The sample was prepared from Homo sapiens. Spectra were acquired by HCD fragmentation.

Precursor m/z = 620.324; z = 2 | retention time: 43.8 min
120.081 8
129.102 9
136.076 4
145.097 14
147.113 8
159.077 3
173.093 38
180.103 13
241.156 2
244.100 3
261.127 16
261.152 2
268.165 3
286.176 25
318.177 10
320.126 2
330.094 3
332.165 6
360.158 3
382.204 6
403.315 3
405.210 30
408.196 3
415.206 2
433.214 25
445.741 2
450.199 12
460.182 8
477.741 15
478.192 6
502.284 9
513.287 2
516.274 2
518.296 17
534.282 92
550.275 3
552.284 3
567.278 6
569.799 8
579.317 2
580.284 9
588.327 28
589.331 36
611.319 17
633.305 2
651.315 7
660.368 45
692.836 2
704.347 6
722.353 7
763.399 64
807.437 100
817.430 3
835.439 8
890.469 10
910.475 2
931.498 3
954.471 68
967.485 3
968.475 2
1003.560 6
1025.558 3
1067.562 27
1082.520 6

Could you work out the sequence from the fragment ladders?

The precursor has m/z 620.324 and charge 2+, which gives a neutral mass of 1238.633 Da.

Reading from the C-terminal end, the y series starts at water plus a proton (19.018):
y1 147.113: +128.095 = K
y2 261.152: +114.039 = N
y3 318.177: +57.025 = G
y4 405.210: +87.033 = S
y5 518.296: +113.086 = L/I
y6 589.331: +71.035 = A
y7 660.368: +71.037 = A
y8 807.437: +147.069 = F
y9 954.471: +147.034 = M(+15.99)
y10 1067.562: +113.091 = L/I
End of the y ladder to MH+: 172.08 = possibly A + T (order not shown)

b ions: N-terminus first, starting mass one proton (1.007):
b2 173.093: +172.086 = possibly A + T (order not shown)
b3 286.176: +113.083 = L/I
b4 433.214: +147.038 = M(+15.99)
b5 580.284: +147.070 = F
b6 651.315: +71.031 = A
b7 722.353: +71.038 = A
b8 835.439: +113.086 = L/I

Together the steps give [172.086]LM[Oxidation]FAALSGNK, with each open stretch written as its mass. Mass does not tell L from I, so L stands for either.

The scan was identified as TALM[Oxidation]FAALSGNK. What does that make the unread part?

Gap 172.086 -> TA (172.085)
Total: 1238.633 Da calculated, 1238.633 Da from the precursor.

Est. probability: 0.99
Fragment ions: 120.081 immonium F; 129.102 y1-H2O; 145.097 a2; 147.113 y1; 173.093 b2; 261.127 int(LM[Oxidation]); 261.152 y2; 268.165 b3-H2O; 286.176 b3; 318.177 y3; 332.165 int(ALM[Oxidation]); 405.210 y4; 408.196 int(LM[Oxidation]F); 415.206 b4-H2O; 433.214 b4; 445.741 y9-CH4SO(2+); 477.741 y9(2+); 502.284 y10-CH4SO(2+); 518.296 y5; 534.282 y10(2+); 552.284 a5; 569.799 y11(2+); 580.284 b5; 588.327 precursor-CH4SO(2+); 589.331 y6; 611.319 precursor-H2O(2+); 633.305 b6-H2O; 651.315 b6; 660.368 y7; 704.347 b7-H2O; 722.353 b7; 807.437 y8; 817.430 b8-H2O; 835.439 b8; 890.469 y9-CH4SO; 954.471 y9; 1003.560 y10-CH4SO; 1067.562 y10